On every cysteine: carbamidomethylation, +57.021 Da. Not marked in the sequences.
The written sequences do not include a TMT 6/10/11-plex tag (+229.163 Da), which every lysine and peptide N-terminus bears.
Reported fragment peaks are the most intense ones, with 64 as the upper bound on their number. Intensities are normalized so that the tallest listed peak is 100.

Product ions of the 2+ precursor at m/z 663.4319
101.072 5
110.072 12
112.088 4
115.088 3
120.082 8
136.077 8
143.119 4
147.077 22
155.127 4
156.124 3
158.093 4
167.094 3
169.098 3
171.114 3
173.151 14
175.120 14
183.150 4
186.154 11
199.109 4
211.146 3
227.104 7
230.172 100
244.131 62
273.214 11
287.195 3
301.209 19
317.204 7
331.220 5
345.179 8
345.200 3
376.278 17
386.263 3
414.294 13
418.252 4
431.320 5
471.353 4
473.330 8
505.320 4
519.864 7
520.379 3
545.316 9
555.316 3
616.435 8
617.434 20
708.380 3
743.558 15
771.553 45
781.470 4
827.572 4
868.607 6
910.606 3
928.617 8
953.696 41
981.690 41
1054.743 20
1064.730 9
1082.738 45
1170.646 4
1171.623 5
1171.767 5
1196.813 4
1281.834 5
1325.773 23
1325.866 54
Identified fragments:
* 147.077 = y1
* 244.131 = y2
* 345.179 = y3
* 555.316 = y5
* 301.209 = b1
* 414.294 = b2
* 771.553 = b3
* 868.607 = b4
* 981.690 = b5
* 1082.738 = b6
* 227.104 = y2-NH3
* 1064.730 = b6-H2O
* 273.214 = a1
* 743.558 = a3
* 953.696 = a5
* 1054.743 = a6
* 1325.866 = p
* 101.072 = immonium Q
* 230.172 = whole tag
Candidate sequences:
1. ALKPITPQ	confident
Molecular formula: C56[13C]8H110N12[15N]2O15 | Theoretical neutral mass: 1324.8484 Da | Precursor mass error: +0.6 ppm | Intensity explained: 65% | Termini: one end was not made by the enzyme | Residues whose order the peaks leave open: none

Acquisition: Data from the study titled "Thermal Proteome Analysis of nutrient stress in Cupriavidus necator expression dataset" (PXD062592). Derived from Cupriavidus necator H16. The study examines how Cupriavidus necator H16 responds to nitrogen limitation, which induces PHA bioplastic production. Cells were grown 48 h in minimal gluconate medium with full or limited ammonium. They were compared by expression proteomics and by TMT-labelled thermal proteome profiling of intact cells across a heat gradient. Recorded for this sample: strain: H16; material: cells. Proteins were subjected to digestion with trypsin. Source instrument: Q Exactive. The software merged each recognised isotope cluster into one peak at charge 1.